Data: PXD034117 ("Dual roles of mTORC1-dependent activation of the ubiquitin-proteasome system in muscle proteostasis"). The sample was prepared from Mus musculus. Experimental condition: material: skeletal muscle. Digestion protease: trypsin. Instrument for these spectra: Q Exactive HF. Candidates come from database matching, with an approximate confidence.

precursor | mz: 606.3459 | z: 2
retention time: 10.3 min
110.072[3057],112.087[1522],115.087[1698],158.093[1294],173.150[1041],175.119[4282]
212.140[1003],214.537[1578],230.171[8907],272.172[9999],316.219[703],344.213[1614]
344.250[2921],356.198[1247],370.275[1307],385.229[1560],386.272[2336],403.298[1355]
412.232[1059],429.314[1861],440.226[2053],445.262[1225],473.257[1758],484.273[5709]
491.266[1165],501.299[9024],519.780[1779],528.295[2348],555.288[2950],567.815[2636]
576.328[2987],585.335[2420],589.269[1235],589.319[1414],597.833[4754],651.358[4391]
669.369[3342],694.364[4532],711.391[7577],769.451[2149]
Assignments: 272.17 (y2) | 501.30 (b2) | 230.17 (intact tag) | 711.39 (y6) | 484.27 (b2-NH3) | 597.83 (parent-NH3^2+) | 694.36 (y6-NH3) | 175.12 (y1) | 386.27 (b1) | 440.23 (internal-PGRE) | 112.09 (imm. R-NH3) | 158.09 (y1-NH3) | 356.20 (y6^2+)
First choice: [+229.1629]-RDPGREPR (prob. 0.90)
Mods: a TMT 6/10/11-plex tag on the N-terminus
Formula: C47[13C]4H87N18[15N]O15
Monoisotopic mass: 1210.6734 Da
Precursor mass error: +3.2 ppm
Explained intensity: 55%
Backbone bonds with an ion: 4 of 7